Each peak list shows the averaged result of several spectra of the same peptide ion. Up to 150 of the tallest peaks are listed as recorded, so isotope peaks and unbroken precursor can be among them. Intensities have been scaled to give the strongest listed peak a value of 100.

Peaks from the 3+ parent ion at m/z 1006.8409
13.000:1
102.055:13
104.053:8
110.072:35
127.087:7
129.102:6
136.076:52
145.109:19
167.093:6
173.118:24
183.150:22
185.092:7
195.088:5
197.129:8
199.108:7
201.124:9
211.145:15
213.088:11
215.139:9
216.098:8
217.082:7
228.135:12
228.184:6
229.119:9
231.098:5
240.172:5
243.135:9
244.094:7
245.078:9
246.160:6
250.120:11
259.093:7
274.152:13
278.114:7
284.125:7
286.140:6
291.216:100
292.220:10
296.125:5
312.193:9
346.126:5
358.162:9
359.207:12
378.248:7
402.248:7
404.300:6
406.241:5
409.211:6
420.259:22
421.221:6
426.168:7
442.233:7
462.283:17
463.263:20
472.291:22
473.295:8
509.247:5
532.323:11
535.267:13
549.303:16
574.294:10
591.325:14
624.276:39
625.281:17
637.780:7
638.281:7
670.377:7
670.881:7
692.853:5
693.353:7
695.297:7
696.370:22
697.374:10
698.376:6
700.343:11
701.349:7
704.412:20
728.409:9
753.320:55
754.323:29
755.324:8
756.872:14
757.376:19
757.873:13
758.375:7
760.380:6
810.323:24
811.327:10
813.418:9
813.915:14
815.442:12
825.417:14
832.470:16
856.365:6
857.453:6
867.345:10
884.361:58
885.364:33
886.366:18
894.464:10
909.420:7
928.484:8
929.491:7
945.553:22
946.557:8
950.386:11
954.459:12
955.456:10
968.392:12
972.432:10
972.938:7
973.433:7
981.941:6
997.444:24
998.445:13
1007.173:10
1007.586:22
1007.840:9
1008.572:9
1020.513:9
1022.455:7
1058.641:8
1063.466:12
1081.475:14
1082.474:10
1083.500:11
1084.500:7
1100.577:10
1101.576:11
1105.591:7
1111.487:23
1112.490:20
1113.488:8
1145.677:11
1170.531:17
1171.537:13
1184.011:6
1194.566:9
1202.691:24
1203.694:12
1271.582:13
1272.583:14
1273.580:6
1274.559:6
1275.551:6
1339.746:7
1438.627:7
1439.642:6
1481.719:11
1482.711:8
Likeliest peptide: [iTRAQ4plex]-EFNC[Carbamidomethyl]NGTIIEDIEHGSIIQLQGDK[iTRAQ4plex], very strong
Formula: C124[13C]6H208N34[15N]2O44S
Monoisotopic mass: 3017.5008 Da
Bond coverage: 16 of 23
Stretches of unproven order: G6-E13
Interpreted peaks: 291.22: y1 | 110.07: H immonium | 1202.69: y10 | 945.55: y7 | 463.26: y3 | 704.41: y5 | 145.11: whole tag | 832.47: y6 | 591.33: y4 | 274.15: b1 | 102.06: E immonium | 535.27: b3 | 1203.69: y10 isotope | 815.44: y6-NH3 | 1063.47: b8-NH3 | 950.39: b7-NH3 | 1145.68: y9 | 972.43: b16-NH3++ | 292.22: y1 isotope | 574.29: y4-NH3 | 358.16: internal-IED | 1058.64: y8 | 946.56: y7 isotope | 695.30: b4 | 1339.75: y11 | 670.88: y11++ isotope | 973.43: b16-NH3++ 2nd isotope | 972.94: b16-NH3++ isotope | 1105.59: y19++ | 670.38: y11++ | 421.22: b2 | 246.16: a1 | 406.24: y2

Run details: Derived from Plasmodium falciparum. Fragmentation by HCD.